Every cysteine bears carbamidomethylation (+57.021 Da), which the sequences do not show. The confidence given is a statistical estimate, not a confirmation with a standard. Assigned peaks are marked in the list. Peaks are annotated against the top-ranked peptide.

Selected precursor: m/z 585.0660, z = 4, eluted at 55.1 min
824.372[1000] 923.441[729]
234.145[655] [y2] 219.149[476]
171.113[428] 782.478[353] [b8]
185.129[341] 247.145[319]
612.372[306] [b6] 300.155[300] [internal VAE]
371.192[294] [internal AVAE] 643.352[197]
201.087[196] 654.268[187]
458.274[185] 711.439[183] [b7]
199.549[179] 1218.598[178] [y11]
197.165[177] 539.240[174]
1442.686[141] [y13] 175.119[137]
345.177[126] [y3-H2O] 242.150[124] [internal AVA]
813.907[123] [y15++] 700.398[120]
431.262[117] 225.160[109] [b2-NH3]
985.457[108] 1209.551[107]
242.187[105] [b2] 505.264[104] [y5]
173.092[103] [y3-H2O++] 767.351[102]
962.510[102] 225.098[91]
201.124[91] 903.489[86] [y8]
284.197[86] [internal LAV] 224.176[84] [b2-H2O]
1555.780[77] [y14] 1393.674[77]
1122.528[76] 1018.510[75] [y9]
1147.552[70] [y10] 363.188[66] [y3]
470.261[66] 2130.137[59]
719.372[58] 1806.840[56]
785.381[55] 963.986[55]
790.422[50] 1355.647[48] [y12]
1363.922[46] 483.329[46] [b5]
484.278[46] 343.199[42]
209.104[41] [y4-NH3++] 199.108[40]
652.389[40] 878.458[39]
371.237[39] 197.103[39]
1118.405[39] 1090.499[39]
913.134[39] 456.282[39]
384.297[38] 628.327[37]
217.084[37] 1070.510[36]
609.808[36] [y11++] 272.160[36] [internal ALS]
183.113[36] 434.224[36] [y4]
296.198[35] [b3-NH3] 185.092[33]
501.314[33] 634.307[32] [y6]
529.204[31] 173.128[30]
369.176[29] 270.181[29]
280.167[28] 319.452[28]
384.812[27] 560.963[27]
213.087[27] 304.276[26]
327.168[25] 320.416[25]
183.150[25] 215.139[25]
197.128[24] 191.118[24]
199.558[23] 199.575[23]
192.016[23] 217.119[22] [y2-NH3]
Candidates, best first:
1. KLAVAEVALSHAEDRIEAAESK - 99%
Formula: C100H169N29O35; Theoretical neutral mass: 2336.2336 Da; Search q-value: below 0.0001; Neutral mass: 2336.235 Da
Likely also present: KSGLGSGLFNFGQSPVR [z=3] - y1 175.119, y3 371.237, y4 458.274, y6 643.352, b8 700.398, y7 790.422

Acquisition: organism=Schistosoma mansoni. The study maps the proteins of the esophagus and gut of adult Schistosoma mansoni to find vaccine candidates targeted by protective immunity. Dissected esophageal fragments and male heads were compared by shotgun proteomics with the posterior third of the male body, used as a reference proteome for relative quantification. Conditions of this sample: material: esophageal fragment; time: adult, 45 days after mouse infection. Proteins were digested with trypsin.